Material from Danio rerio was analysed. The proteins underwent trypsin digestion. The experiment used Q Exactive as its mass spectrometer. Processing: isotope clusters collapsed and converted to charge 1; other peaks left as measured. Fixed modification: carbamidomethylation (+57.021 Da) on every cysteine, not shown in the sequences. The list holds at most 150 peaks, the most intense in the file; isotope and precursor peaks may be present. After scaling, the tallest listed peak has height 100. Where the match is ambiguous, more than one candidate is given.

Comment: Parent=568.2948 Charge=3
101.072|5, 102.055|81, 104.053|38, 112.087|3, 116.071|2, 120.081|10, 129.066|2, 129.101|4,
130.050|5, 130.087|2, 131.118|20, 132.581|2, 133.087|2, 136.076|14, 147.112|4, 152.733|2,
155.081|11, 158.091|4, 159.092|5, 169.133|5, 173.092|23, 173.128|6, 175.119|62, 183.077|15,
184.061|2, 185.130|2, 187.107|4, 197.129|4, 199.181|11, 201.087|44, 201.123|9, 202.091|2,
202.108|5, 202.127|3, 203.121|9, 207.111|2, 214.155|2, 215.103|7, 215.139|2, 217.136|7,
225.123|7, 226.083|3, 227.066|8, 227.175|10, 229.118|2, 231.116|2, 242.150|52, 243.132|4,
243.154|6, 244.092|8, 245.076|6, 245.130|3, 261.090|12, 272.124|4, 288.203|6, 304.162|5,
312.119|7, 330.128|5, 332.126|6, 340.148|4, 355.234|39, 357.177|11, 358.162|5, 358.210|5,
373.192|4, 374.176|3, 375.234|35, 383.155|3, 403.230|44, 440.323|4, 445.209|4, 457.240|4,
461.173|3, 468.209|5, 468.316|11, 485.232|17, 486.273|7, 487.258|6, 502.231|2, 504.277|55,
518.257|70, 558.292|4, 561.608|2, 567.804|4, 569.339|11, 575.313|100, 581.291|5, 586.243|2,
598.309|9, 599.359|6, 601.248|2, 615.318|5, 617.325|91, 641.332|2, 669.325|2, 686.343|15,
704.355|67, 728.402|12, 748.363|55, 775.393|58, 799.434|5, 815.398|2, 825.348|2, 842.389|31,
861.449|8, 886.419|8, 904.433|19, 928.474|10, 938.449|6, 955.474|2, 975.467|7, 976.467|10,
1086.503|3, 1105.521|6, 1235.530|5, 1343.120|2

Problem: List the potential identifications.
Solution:
1. LQLIMEAEAEAESIR - 99%

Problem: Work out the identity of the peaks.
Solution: 575.313 y5, 102.055 immonium E, 704.355 y6, 175.119 y1, 775.393 y7, 504.277 y4, 242.150 b2, 201.087 int(EA), 355.234 b3, 104.053 immonium M, 375.234 y3, 173.092 int(EA-28), 904.433 y8, 183.077 int(EA-18), 686.343 y6-18, 728.402 b6, 261.090 int(ME), 199.181 int(LI-28), 468.316 b4, 928.474 b8, 227.175 int(LI), 201.123 int(SI), 886.419 y8-18, 217.136 int(IM-28), 312.119 int(EAE-18), 225.123 b2-17, 486.273 y4-18, 975.467 y9, 243.154 b2 iso1, 332.126 int(MEA), 288.203 y2, 599.359 b5, 173.128 int(SI-28), 487.258 int(LIME), 330.128 int(EAE), 799.434 b7, 101.072 immonium Q, 358.210 y3-17, 272.124 int(AEA), 440.323 a4, 558.292 y5-17, 158.091 y1-17, 445.209 int(IMEA), 374.176 int(IME), 202.127 int(SI) iso1, 245.130 int(IM), 1086.503 y10-18, 112.087 immonium R-17, 202.091 int(EA) iso1, 214.155 a2

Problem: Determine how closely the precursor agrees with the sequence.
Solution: The calculated value is m/z 568.2942, and the resulting error is +1.1 ppm.